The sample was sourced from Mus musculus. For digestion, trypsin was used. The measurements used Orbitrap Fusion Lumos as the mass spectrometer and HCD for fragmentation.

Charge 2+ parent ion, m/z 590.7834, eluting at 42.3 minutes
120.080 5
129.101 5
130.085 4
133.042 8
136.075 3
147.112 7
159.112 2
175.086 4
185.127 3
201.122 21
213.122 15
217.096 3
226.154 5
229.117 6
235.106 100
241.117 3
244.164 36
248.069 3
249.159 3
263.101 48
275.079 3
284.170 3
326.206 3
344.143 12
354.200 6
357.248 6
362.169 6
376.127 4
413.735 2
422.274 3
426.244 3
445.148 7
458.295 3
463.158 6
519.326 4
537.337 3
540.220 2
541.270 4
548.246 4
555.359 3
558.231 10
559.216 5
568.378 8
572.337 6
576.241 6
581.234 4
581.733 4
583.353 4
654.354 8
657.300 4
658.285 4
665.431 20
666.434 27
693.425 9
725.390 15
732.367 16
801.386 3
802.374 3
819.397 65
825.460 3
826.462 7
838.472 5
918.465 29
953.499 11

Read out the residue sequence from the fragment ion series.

The uncharged mass of the precursor at m/z 590.7834 (2+) is 1179.552 Da.

y ions read from the C-terminal end; the starting point is water plus a proton (19.018):
y1 147.112: +128.094 = K
y2 244.164: +97.052 = P
y3 357.248: +113.084 = L/I
y4 458.295: +101.047 = T
y5 572.337: +114.042 = N
y6 732.367: +160.030 = C(+57.02)
y7 819.397: +87.030 = S
y8 918.465: +99.068 = V
From the last y ion to the whole peptide (MH+): 262.09 = possibly D + F, or M + M

b series, read from the N-terminus, beginning at a proton (1.007):
b2 263.101: +262.094 = possibly D + F, or M + M
b3 362.169: +99.068 = V

What the steps support is {262.094}VSC[Carbamidomethyl]NTLPK; they leave the rest open. Mass does not tell L from I, so L stands for either.

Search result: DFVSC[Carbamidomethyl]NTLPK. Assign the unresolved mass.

DF weighs 262.095, for the gap of 262.094.
The peptide's calculated mass is 1179.559 Da.

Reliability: 99%
Peak identities: 235.106 is a2+, 819.397 is y7+, 263.101 is b2+, 244.164 is y2+, 918.465 is y8+, 732.367 is y6+, 133.042 is C(cam) immonium, 147.112 is y1+, 357.248 is y3+, 362.169 is b3+, 572.337 is y5+, 463.158 is internal SC[Carbamidomethyl]NT, 129.101 is y1-H2O+, 226.154 is y2-H2O+, 120.080 is F immonium, 376.127 is internal C[Carbamidomethyl]NT, 130.085 is y1-NH3+, 275.079 is internal C[Carbamidomethyl]N, 458.295 is y4+, 248.069 is internal SC[Carbamidomethyl], 802.374 is y7-NH3+, 801.386 is y7-H2O+